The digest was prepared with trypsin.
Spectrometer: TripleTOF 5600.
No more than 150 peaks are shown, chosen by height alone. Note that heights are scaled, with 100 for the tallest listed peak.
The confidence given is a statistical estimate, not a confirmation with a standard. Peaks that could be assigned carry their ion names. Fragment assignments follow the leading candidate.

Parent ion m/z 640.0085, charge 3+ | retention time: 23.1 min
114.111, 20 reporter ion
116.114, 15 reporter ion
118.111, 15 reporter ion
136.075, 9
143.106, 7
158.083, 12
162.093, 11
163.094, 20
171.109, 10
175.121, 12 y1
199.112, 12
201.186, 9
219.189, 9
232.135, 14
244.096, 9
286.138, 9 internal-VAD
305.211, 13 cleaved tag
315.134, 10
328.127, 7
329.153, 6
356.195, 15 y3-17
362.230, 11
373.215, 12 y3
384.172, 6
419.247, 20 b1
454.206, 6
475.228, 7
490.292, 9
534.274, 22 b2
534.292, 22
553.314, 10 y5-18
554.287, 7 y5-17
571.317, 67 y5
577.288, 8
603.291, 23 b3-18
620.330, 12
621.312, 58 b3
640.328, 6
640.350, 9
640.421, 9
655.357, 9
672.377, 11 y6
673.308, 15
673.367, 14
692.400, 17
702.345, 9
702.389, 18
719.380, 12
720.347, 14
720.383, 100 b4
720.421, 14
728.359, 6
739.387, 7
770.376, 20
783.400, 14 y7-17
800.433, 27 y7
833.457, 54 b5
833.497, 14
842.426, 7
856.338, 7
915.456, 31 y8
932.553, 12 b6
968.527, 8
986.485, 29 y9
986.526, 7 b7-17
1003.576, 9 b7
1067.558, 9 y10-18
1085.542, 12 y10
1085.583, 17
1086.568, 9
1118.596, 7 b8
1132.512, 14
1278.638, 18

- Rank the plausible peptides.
  1. (itraq8)-NDSVIVADQTPTPTR (confidence 99%)

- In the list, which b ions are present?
  b1, b2, b3, b4, b5, b6, b7 and b8.